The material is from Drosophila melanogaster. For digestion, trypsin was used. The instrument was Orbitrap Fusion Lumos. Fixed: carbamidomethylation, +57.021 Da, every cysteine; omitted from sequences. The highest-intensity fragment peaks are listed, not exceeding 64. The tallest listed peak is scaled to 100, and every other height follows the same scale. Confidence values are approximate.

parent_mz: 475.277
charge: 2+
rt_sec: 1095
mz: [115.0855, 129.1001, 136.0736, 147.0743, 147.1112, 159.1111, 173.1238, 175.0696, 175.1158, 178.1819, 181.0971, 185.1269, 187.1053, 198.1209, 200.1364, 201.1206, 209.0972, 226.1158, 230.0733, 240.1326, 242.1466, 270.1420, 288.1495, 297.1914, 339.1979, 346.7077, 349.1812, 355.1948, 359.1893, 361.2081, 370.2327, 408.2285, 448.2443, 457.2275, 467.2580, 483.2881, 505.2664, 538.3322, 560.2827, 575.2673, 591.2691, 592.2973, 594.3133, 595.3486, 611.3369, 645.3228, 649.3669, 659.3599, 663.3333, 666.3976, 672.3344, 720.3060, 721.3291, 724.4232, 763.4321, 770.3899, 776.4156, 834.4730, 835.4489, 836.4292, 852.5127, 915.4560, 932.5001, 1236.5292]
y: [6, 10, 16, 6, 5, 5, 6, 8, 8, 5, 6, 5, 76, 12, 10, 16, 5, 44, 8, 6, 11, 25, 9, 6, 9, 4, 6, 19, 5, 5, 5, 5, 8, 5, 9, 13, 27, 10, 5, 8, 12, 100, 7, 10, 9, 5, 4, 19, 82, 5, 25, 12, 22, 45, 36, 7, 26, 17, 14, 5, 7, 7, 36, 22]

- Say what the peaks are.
  187.1053 is y2 +PA; 355.1948 is y4 +PA; 483.2881 is y5 +K; 242.1466 is y5^2; 611.3369 is y6 +Q; 724.4232 is y7 +L; 226.1158 is b2 +PQ; 339.1979 is b3 +L; 467.2580 is b4 +Q; 595.3486 is b5 +K; 346.7077 is b6^2 +P; 763.4321 is b7 +A; 240.1326 is y3-H2O; 594.3133 is y6-NH3; 835.4489 is y8-NH3; 198.1209 is a2

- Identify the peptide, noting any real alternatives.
  PQLQKPAPA
Certainty: 0.99

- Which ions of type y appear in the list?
  y2, y4, y5, y6 and y7.

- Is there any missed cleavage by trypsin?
  Zero missed sites.

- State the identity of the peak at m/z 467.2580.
  Assignment for m/z 467.2580: b4, i.e. the first 4 residues (PQLQ), charge 1+.